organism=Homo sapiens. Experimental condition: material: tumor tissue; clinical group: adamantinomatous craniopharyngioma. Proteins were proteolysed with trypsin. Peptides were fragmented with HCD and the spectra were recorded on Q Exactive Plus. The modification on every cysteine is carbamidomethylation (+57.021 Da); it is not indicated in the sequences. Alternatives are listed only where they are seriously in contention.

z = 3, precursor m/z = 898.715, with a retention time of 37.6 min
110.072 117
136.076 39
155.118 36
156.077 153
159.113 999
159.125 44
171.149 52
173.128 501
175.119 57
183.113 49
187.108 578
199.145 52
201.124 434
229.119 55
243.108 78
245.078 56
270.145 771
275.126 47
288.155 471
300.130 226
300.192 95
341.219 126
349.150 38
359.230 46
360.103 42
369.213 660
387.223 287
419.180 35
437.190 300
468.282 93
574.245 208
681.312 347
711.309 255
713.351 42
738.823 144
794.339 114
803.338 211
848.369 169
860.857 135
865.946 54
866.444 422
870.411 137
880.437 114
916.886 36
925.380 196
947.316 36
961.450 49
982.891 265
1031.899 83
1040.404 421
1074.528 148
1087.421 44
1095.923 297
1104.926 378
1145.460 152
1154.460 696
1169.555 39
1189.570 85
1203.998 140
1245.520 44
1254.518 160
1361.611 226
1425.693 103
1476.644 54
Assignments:
a2: 159.113
b3-H2O: 270.145
y20++: 1154.460
b4-H2O: 369.213
b2: 187.108
int(VT-CO): 173.128
b3: 288.155
int(VT): 201.124
y18++: 1040.404
y19++: 1104.926
y12++: 681.312
y4: 437.190
y19-H2O++: 1095.923
b4: 387.223
y17++: 982.891
y6: 711.309
y3: 300.130
y12: 1361.611
y14++: 803.338
y5: 574.245
y16++: 925.380
y7: 848.369
y22++: 1254.518
y1: 156.077
y20-H2O++: 1145.460
y9: 1074.528
y13++: 738.823
y21++: 1203.998
y15++: 860.857
imm(H): 110.072
y14-H2O++: 794.339
int(VTV): 300.192
b5-H2O: 468.282
y10: 1189.570
y2: 243.108
int(ED): 245.078
int(VE): 229.119
y13: 1476.644
int(VV-CO): 171.149
int(VV): 199.145
int(VT-H2O): 183.113
y8: 961.450
int(HH): 275.126
a4: 359.230
y22-H2O++: 1245.520
int(EDD): 360.103
y4-H2O: 419.180
ID: SVTVVEDDEDEDGDDLLHHHHGSH (firm, 99%)
Mods: none; Molecular formula: C110H160N34O46; Backbone bonds with an ion: 21 of 23; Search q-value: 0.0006; Protein: Prelamin-A/C (LMNA, P02545); Residues: 546-569; Species: Homo sapiens; Neutral mass: 2693.123 Da; Peptide ends: one end was not made by the enzyme